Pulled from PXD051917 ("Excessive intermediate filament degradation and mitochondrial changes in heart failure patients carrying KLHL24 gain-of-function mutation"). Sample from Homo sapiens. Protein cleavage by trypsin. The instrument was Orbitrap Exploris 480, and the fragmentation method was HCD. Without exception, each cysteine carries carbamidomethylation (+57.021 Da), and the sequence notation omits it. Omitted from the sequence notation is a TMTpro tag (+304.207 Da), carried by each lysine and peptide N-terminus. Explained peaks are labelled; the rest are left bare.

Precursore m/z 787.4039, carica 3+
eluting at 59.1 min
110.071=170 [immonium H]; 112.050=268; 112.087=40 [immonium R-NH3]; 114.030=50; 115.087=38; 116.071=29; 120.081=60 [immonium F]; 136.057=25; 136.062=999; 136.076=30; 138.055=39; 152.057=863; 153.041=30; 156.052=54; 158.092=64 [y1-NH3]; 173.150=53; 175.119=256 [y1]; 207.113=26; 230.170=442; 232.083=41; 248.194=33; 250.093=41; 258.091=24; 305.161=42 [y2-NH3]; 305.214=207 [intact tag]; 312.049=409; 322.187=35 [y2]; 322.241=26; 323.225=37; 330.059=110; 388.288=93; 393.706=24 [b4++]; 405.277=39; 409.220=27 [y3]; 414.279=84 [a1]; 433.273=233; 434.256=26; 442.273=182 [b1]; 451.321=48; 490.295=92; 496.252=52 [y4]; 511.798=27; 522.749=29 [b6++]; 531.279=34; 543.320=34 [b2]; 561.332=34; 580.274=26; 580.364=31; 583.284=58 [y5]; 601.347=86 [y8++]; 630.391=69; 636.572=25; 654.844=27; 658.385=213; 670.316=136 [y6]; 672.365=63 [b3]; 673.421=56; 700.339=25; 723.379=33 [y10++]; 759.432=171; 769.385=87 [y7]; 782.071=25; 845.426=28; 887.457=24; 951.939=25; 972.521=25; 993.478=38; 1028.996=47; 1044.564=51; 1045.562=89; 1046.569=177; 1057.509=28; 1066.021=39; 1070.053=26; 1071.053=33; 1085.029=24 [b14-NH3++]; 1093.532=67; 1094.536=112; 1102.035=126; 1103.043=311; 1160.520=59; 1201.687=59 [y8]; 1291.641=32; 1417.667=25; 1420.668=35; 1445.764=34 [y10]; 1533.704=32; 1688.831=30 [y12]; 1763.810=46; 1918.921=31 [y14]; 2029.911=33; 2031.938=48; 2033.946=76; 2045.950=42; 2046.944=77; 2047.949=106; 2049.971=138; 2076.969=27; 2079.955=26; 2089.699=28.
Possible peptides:
- HTENEEDKVSSSSFR: 0.99
PTMs: only the fixed ones
Chemical formula: C87[13C]14H160N24[15N]4O36
Share of listed intensity explained: 22%
Cleavages seen: 14 of 14
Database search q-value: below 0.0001
Species: Homo sapiens
Neutral mass: 2359.190 Da
Order not shown by the fragments: none